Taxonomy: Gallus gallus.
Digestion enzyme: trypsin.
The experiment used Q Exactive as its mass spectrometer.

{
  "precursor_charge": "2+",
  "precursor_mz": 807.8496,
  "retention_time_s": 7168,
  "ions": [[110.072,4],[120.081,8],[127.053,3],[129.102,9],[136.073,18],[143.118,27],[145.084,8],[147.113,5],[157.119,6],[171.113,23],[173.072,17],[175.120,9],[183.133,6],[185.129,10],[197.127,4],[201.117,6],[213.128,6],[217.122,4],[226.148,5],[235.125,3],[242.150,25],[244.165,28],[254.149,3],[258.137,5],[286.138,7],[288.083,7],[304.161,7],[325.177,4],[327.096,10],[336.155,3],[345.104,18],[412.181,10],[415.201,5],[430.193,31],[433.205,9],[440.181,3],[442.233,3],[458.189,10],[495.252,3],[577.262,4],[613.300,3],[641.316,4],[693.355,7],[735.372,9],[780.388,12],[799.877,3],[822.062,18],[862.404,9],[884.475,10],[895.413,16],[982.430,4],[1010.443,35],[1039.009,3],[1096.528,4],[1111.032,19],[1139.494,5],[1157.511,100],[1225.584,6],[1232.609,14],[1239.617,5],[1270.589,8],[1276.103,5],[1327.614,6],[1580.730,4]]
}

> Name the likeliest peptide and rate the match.
GDDGIFDDSFIEER [almost certain]

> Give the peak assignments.
120.081	imm. F
143.118	internal GI-CO
171.113	internal GI
175.120	y1
286.138	internal DGI
288.083	b3
304.161	y2
327.096	b4-H2O
345.104	b4
430.193	a5
433.205	y3
440.181	b5-H2O
458.189	b5
693.355	y5
780.388	y6
895.413	y7
1010.443	y8
1139.494	y9-H2O
1157.511	y9
1270.589	y10
1327.614	y11